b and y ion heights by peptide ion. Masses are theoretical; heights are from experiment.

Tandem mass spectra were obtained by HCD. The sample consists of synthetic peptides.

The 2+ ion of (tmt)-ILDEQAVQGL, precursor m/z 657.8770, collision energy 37
```
	132.102 : 17 = y1
	189.123 : 8 = y2
	317.182 : 11 = y3
	343.254 : 21 = b1
	456.338 : 23 = b2
	571.365 : 59 = b3
	700.408 : 46 = b4
	828.466 : 75 = b5
	899.504 : 100 = b6
	998.572 : 21 = b7
	1126.631 : 1 = b8
```

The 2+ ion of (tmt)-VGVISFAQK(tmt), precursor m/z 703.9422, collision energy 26
```
	329.239 : 88 = b1
	376.276 : 42 = y1
	386.260 : 21 = b2
	485.328 : 93 = b3
	504.334 : 41 = y2
	575.371 : 39 = y3
	598.413 : 86 = b4
	685.445 : 41 = b5
	722.440 : 36 = y4
	809.472 : 100 = y5
	903.550 : 30 = b7
	922.556 : 74 = y6
	1021.624 : 8 = y7
	1078.646 : 93 = y8
```

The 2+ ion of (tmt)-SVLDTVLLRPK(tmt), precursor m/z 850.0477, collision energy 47
```
	317.202 : 84 = b1
	376.276 : 24 = y1
	416.271 : 35 = b2
	473.328 : 100 = y2
	528.361 : 4 = y7^2+
	529.355 : 14 = b3
	629.430 : 4 = y3
	644.382 : 51 = b4
	742.514 : 3 = y4
	745.429 : 25 = b5
	844.498 : 16 = b6
	855.598 : 3 = y5
	954.666 : 5 = y6
	957.582 : 10 = b7
	1055.714 : 22 = y7
	1070.666 : 3 = b8
	1170.741 : 7 = y8
	1283.825 : 2 = y9
	1382.893 : 2 = y10
```

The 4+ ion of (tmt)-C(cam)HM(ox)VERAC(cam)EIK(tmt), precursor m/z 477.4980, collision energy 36
```
	264.134 : 48 = b2^2+
	337.651 : 14 = b3^2+
	376.276 : 100 = y1
	390.201 : 35 = b1
	430.530 : 5 = b8^3+
	473.544 : 3 = b9^3+
	489.360 : 30 = y2
	503.289 : 9 = y6^2+
	527.260 : 45 = b2
	567.811 : 54 = y7^2+
	617.345 : 87 = y8^2+
	645.291 : 2 = b8^2+
	674.295 : 2 = b3
	690.862 : 8 = y9^2+
	709.812 : 6 = b9^2+
	778.433 : 5 = y4
	849.470 : 6 = y5
```

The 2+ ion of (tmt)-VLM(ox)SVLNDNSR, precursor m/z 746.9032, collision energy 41
```
	175.119 : 51 = y1
	262.151 : 12 = y2
	329.239 : 84 = b1
	376.194 : 100 = y3
	442.323 : 39 = b2
	491.221 : 10 = y4
	589.358 : 7 = b3
	605.264 : 10 = y5
	676.390 : 9 = b4
	718.348 : 10 = y6
	775.459 : 4 = b5
	817.416 : 21 = y7
	904.448 : 20 = y8
	1117.612 : 1 = b8
```